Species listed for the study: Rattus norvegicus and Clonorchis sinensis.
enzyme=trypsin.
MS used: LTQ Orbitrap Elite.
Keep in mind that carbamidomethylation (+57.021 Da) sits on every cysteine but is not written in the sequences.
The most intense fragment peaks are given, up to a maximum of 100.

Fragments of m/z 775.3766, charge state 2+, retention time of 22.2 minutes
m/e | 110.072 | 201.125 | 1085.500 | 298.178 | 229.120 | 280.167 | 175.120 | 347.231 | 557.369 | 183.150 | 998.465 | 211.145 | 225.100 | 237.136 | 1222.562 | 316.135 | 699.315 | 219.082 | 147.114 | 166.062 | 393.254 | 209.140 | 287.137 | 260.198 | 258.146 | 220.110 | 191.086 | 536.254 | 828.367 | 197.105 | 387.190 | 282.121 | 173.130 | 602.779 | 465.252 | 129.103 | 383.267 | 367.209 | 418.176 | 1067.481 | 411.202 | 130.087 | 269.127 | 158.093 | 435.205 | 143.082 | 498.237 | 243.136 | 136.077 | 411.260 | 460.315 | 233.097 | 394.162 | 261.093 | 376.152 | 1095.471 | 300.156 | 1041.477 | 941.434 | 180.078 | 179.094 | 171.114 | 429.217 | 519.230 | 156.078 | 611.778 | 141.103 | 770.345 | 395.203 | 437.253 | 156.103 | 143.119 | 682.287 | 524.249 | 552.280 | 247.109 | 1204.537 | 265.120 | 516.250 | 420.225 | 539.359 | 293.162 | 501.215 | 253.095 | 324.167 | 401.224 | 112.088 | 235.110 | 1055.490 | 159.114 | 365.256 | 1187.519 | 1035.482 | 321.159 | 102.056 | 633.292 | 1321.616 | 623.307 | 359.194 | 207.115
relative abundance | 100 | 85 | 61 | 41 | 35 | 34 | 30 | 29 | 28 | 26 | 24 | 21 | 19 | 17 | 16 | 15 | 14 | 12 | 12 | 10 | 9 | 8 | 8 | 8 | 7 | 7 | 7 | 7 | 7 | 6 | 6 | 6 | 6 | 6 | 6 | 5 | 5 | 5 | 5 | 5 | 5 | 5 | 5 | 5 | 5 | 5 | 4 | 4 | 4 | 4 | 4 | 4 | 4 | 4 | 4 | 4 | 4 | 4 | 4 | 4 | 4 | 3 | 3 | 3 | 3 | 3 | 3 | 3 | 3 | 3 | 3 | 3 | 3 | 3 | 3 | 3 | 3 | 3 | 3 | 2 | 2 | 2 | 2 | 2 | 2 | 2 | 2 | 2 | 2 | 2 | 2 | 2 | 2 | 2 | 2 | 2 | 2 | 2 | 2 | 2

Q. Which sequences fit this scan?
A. DIVHSGLEYTMER
Confidence: 0.99
Could also be: none

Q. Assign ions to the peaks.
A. y1+ +R (175.120), y3+ +ME (435.205), y4+ +T (536.254), y5+ +Y (699.315), y6+ +E (828.367), y7+ +L (941.434), y8+ +G (998.465), y9+ +S (1085.500), y10+ +H (1222.562), y10++ (611.778), y11+ +V (1321.616), b2+ +DI (229.120), b4+ +VH (465.252), b5+ +S (552.280), y1-NH3+ (158.093), y2-NH3+ (287.137), y3-NH3+ (418.176), y4-NH3+ (519.230), y5-NH3+ (682.287), y9-H2O+ (1067.481), y10-H2O+ (1204.537), y10-H2O++ (602.779), a2+ (201.125), a4+ (437.253), int GL-CO (143.119), int GL (171.114), int HS-CO (197.105), int VH-CO (209.140), int HS (225.100), int TM (233.097), int VH (237.136), int LE (243.136), int YT-H2O (247.109), int SGL (258.146), int ME (261.093), int YT (265.120), int HSG (282.121), int GLE (300.156), int VHS (324.167), int EYT-H2O (376.152), int SGLE (387.190), int EYT (394.162), int HSGL (395.203), Imm-E (102.056), Imm-H (110.072), Imm-R-NH3 (112.088), Imm-Y (136.077)

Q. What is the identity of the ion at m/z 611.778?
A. m/z 611.778 corresponds to y10++, i.e. the last 10 residues (HSGLEYTMER), charge 2+.

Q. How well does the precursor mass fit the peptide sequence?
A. Computed m/z 775.3694, giving +9.3 ppm error.